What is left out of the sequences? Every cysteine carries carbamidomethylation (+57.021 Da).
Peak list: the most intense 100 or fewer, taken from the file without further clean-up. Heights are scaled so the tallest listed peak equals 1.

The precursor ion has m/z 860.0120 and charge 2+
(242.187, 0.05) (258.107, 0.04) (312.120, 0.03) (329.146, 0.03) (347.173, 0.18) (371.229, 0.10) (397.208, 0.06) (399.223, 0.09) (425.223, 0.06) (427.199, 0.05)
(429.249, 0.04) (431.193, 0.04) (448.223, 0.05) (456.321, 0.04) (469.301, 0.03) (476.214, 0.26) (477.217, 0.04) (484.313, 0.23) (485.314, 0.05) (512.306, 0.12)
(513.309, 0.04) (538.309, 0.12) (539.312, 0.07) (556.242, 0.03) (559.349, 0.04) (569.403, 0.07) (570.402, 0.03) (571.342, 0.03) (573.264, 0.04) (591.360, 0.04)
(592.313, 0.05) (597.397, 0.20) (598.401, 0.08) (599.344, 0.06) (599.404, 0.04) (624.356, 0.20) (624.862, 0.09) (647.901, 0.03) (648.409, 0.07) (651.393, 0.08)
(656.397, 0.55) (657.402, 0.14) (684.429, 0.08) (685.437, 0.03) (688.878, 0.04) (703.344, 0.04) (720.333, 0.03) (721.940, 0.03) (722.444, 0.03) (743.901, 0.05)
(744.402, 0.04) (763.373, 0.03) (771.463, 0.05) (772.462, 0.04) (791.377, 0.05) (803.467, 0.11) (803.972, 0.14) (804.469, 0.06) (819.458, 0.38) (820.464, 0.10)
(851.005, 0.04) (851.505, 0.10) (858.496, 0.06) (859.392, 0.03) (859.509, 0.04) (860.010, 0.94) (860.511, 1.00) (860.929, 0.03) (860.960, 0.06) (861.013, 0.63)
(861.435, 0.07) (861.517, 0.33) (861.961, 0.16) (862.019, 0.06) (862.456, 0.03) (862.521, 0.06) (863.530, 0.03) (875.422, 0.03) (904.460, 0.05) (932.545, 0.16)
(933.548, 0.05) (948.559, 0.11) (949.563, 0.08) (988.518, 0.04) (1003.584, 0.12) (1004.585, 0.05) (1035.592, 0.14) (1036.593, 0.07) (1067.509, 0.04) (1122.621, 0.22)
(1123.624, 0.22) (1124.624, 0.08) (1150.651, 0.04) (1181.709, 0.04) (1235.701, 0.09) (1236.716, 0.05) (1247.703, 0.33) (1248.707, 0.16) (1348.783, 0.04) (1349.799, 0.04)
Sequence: IKELLSSSPIILFMK (0.99)
Elemental formula: C81H139N17O21S
Mass error: +2.5 ppm
Share of listed intensity explained: 54%
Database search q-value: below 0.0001
Protein: Glutaredoxin domain-containing protein (XAT740_LOCUS28914, A0A815E4H5)
Position in protein: 141-155
Observed mass: 1718.009 Da
Interpreted peaks:
| m/z | ion |
|---|---|
| 242.187 | b2 |
| 371.229 | b3 |
| 425.223 | y3 |
| 456.321 | a4 |
| 484.313 | b4 |
| 485.314 | b4 isotope |
| 538.309 | y4 |
| 539.312 | y4 isotope |
| 569.403 | a5 |
| 570.402 | a5 isotope |
| 591.360 | b11++ |
| 597.397 | b5 |
| 598.401 | b5 isotope |
| 599.404 | b5 2nd isotope |
| 647.901 | b12++ |
| 651.393 | y5 |
| 684.429 | b6 |
| 685.437 | b6 isotope |
| 771.463 | b7 |
| 772.462 | b7 isotope |
| 803.467 | y14++ |
| 803.972 | y14++ isotope |
| 804.469 | y14++ 2nd isotope |
| 851.005 | precursor-H2O++ |
| 851.505 | precursor-NH3++ |
| 860.010 | precursor++ |
| 860.511 | precursor++ isotope |
| 861.013 | precursor++ 2nd isotope |
| 861.517 | precursor++ 3rd isotope |
| 948.559 | y8 |
| 949.563 | y8 isotope |
| 1035.592 | y9 |
| 1036.593 | y9 isotope |
| 1122.621 | y10 |
| 1123.624 | y10 isotope |
| 1124.624 | y10 2nd isotope |
| 1181.709 | b11 |
| 1235.701 | y11 |
| 1348.783 | y12 |

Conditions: The sample material stems from Adineta vaga. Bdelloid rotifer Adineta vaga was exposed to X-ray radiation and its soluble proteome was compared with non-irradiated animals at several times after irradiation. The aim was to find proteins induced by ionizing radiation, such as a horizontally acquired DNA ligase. The sample: material: whole animal soluble protein extract. Proteolysis: trypsin. These spectra were measured on timsTOF Pro.